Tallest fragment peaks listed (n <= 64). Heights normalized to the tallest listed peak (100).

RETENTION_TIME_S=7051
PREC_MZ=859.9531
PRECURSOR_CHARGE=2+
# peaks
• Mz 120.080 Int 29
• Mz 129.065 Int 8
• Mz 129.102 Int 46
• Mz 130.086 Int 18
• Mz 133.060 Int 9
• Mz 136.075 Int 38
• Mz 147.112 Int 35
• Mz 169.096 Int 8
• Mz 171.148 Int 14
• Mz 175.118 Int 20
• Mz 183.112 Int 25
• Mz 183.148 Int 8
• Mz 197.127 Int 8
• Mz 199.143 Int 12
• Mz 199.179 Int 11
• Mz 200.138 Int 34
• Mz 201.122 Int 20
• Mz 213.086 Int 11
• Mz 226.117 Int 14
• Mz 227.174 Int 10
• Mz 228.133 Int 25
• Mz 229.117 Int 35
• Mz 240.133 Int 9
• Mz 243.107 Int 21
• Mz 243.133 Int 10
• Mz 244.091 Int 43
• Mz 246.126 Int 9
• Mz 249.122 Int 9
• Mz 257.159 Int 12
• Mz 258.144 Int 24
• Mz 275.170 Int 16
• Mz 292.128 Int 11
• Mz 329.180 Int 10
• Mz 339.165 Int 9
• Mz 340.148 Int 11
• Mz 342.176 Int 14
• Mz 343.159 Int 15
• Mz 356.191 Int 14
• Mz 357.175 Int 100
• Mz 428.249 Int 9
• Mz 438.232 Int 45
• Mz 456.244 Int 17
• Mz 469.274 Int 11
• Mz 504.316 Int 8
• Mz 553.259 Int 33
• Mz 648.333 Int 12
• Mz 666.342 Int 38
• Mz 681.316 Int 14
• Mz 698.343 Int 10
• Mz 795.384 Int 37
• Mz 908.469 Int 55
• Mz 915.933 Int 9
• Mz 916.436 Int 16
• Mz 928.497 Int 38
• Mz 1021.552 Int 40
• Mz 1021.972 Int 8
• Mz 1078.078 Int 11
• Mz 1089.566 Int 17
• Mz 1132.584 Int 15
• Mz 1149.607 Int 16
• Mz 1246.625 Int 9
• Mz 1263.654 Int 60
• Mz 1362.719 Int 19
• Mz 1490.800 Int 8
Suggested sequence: IDQVNQLLELDYQK
Estimated probability: 99%
Close rivals: n/a
Elemental formula: C76H123N19O26
Monoisotopic mass: 1717.8887 Da
Intensity explained: 77%
Bond coverage: 12 of 13
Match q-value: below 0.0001
Protein: COP9 signalosome complex subunit 2 (COPS2, A0A671TUL0)
Position in protein: 408-421
Matched peaks: y1 +K (147.112), y2 +Q (275.170), y3 +Y (438.232), y4 +D (553.259), y5 +L (666.342), y6 +E (795.384), y7 +L (908.469), y8 +L (1021.552), y9 +Q (1149.607), y10 +N (1263.654), y11 +V (1362.719), b2 +ID (229.117), b3 +Q (357.175), b4 +V (456.244), b6 +NQ (698.343), y1-H2O (129.102), y1-NH3 (130.086), y2-H2O (257.159), y2-NH3 (258.144), y5-H2O (648.333), y9-NH3 (1132.584), y10-NH3 (1246.625), b3-H2O (339.165), b3-NH3 (340.148), b6-NH3 (681.316), a2 (201.122), a3 (329.180), a4 (428.249), internal LL-CO (199.179), internal QV-CO (200.138), internal LL (227.174), internal QV (228.133), internal NQ (243.107), internal LE (243.133), internal DQ (244.091), internal YQ (292.128), internal QVN (342.176), internal DQV (343.159), internal NQL (356.191), internal NQLL (469.274), imm(Y) (136.075)

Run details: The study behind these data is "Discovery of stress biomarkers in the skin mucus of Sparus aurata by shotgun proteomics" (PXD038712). Source organism: Sparus aurata. Proteins were digested with trypsin. Data were collected on Q Exactive.